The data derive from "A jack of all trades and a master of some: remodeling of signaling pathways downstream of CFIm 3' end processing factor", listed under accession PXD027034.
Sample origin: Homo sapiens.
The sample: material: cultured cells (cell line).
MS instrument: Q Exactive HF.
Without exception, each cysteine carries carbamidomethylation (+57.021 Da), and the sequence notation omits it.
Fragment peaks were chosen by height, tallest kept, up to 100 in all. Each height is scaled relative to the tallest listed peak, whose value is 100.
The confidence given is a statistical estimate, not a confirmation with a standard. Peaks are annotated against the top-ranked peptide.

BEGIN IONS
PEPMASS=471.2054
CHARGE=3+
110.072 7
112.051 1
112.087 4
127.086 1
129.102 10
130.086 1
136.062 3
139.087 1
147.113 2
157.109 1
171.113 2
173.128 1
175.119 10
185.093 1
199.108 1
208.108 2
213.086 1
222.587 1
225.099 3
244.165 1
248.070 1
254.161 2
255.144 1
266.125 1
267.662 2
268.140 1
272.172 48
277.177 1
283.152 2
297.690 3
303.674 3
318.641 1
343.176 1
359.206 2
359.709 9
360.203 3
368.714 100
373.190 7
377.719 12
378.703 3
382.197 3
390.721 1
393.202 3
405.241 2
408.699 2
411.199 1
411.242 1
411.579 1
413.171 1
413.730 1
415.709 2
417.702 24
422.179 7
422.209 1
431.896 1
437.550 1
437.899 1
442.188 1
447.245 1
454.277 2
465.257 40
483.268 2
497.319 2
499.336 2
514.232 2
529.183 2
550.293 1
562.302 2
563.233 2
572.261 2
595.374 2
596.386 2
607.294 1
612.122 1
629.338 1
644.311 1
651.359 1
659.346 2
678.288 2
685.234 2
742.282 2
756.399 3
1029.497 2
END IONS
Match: not identified
Precursor neutral mass: 1410.594 Da